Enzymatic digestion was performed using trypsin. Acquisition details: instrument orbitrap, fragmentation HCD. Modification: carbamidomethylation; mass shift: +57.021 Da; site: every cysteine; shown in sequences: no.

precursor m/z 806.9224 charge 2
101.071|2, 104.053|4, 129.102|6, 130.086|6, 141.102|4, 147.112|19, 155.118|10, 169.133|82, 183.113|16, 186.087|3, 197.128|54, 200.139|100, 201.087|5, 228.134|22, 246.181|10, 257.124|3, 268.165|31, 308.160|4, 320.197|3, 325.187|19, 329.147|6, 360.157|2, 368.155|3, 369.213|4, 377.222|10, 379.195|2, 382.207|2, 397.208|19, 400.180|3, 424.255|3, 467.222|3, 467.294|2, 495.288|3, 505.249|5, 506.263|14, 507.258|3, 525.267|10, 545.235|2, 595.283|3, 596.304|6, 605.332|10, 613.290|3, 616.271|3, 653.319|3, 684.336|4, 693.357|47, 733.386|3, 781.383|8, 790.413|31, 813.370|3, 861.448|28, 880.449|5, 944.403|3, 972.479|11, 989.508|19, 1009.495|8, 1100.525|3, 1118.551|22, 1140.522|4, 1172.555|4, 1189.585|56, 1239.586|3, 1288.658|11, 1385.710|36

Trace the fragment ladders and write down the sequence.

The 2+ precursor ion, m/z 806.9224, has neutral mass 1611.830 Da.

Beginning at water plus a proton (19.018), read the y ions from the C-terminus:
y1 147.112: +128.094 = K
y2 246.181: +99.069 = V
y3 377.222: +131.041 = M
y4 506.263: +129.041 = E
y5 605.332: +99.069 = V
y6 733.386: +128.054 = Q
y7 790.413: +57.027 = G
y8 861.448: +71.035 = A
y9 989.508: +128.060 = Q
y10 1118.551: +129.043 = E
y11 1189.585: +71.034 = A
y12 1288.658: +99.073 = V
y13 1385.710: +97.052 = P
MH+ minus the last y ion: 227.13 = a gap consistent with A + R, or L/I + N, or Q + V

b series read N-terminus first; origin at a proton (1.007):
b2 228.134: +227.127 = a gap consistent with A + R, or L/I + N, or Q + V
b3 325.187: +97.053 = P
b4 424.255: +99.068 = V
b5 495.288: +71.033 = A
b ion 880.449: +385.161 = a gap (residues unknown)

From these steps alone: {227.127}PVAEQAGQVEMVK.

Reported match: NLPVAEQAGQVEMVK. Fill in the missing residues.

- NL: calculated 227.127, observed 227.127
Its calculated mass is 1611.829 Da, and the precursor gives 1611.830.

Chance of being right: 0.99
Interpreted peaks: [(101.071, "imm. Q"), (104.053, "imm. M"), (129.102, "y1-H2O+"), (130.086, "y1-NH3+"), (147.112, "y1+"), (169.133, "int PV-CO"), (186.087, "int GQ"), (197.128, "int PV"), (200.139, "a2+"), (201.087, "int AE"), (228.134, "b2+"), (246.181, "y2+"), (257.124, "int QAG"), (268.165, "int PVA"), (308.160, "b3-NH3+"), (325.187, "b3+"), (329.147, "int AEQ"), (360.157, "int VEM"), (377.222, "y3+"), (397.208, "int PVAE"), (400.180, "int AEQA"), (424.255, "b4+"), (467.294, "a5+"), (495.288, "b5+"), (506.263, "y4+"), (525.267, "int PVAEQ"), (596.304, "int PVAEQA"), (605.332, "y5+"), (693.357, "y13++"), (733.386, "y6+"), (790.413, "y7+"), (861.448, "y8+"), (880.449, "b9+"), (972.479, "y9-NH3+"), (989.508, "y9+"), (1118.551, "y10+"), (1172.555, "y11-NH3+"), (1189.585, "y11+"), (1288.658, "y12+"), (1385.710, "y13+")]